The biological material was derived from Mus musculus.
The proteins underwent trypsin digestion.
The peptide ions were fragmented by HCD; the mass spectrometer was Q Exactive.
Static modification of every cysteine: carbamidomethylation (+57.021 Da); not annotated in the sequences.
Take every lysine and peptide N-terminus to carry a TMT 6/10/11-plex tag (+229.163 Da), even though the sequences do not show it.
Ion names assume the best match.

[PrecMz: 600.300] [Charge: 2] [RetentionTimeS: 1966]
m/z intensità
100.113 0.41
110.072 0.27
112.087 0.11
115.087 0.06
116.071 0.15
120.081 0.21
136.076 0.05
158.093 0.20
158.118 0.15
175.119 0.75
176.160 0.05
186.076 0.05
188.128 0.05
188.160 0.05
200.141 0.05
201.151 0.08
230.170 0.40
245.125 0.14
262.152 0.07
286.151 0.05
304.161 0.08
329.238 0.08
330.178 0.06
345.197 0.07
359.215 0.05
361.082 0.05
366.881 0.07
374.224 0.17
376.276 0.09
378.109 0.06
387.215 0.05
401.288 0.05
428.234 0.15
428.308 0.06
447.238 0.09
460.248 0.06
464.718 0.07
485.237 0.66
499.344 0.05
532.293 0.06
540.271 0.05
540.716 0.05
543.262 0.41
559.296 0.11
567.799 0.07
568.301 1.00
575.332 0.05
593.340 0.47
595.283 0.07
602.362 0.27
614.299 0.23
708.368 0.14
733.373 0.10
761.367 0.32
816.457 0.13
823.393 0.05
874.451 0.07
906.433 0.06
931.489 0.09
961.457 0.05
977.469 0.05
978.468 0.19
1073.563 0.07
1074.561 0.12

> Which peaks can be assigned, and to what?
  112.087 imm. R-NH3
  120.081 imm. F
  158.093 y1-NH3
  175.119 y1
  230.170 tag ion
  245.125 y2-NH3
  262.152 y2
  428.234 b2-CH4SO
  543.262 b3-CH4SO
  568.301 p-CH4SO++
  575.332 y5-H2O
  593.340 y5
  614.299 b4-CH4SO
  708.368 y6
  761.367 b5-CH4SO
  823.393 y7
  874.451 b6-CH4SO

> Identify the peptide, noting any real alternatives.
M[Oxidation]DDAFISR
Certainty: confident

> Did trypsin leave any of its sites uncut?
There are none.

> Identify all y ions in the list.
y1, y2, y5, y6 and y7.

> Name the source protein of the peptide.
Protein mono-ADP-ribosyltransferase PARP4 (Parp4, E9PYK3), residues 1899 to 1906.